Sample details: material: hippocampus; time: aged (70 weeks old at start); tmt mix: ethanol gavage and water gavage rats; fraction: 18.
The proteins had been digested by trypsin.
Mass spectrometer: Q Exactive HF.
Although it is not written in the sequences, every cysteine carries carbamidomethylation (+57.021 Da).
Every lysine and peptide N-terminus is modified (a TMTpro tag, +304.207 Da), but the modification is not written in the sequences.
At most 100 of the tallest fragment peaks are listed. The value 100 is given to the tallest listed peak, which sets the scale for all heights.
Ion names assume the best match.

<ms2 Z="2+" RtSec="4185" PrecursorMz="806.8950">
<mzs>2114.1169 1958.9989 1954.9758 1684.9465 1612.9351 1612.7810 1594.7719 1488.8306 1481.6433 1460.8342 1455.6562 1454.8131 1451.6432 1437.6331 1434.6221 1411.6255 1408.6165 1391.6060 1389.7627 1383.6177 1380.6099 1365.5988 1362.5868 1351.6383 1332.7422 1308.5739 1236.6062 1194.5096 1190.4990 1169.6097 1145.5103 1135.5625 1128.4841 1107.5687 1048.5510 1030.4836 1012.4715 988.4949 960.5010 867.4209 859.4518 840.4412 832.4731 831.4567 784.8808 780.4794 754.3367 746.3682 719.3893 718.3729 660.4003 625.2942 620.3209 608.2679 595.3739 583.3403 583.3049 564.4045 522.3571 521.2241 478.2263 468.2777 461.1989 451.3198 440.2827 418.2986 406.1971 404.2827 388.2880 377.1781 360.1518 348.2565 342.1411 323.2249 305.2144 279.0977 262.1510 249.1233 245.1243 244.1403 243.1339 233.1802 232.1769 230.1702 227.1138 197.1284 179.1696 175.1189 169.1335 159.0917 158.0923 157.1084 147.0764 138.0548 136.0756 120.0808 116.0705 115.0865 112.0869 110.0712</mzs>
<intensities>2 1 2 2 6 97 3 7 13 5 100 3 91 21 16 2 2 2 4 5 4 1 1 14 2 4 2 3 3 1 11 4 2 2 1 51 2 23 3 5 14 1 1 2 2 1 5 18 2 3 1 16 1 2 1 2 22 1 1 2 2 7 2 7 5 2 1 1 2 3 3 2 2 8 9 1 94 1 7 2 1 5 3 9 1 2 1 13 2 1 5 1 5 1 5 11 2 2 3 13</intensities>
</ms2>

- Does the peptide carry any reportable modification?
  None.

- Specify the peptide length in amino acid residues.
  Its length is 10 residues.

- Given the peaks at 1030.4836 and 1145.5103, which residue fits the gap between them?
  The two peaks differ by 115.0267; this matches aspartate (D), residue mass 115.0269.

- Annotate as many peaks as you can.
  175.1189 -> y1, 262.1510 -> y2, 377.1781 -> y3, 478.2263 -> y4, 625.2942 -> y5, 754.3367 -> y6, 867.4209 -> y7, 1030.4836 -> y8, 1145.5103 -> y9, 468.2777 -> b1, 583.3049 -> b2, 746.3682 -> b3, 859.4518 -> b4, 988.4949 -> b5, 1135.5625 -> b6, 1236.6062 -> b7, 1351.6383 -> b8, 157.1084 -> y1-H2O, 158.0923 -> y1-NH3, 244.1403 -> y2-H2O, 245.1243 -> y2-NH3, 360.1518 -> y3-NH3, 461.1989 -> y4-NH3, 608.2679 -> y5-NH3, 1012.4715 -> y8-H2O, 1128.4841 -> y9-NH3, 440.2827 -> a1, 718.3729 -> a3, 831.4567 -> a4, 960.5010 -> a5, 1107.5687 -> a6, 1612.7810 -> precursor, 243.1339 -> int. LE, 249.1233 -> int. FT, 279.0977 -> int. DY, 406.1971 -> int. YLE, 521.2241 -> int. DYLE, 112.0869 -> imm R-NH3, 120.0808 -> imm F, 136.0756 -> imm Y, 305.2144 -> intact tag

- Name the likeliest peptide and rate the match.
  #1 YDYLEFTDSR: secure, 99%

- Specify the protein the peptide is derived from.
  Zinc finger ZZ-type and EF-hand domain containing 1 (Zzef1, D3ZG78), residues 1135 to 1144 (not unique: other genes encoding it, 1).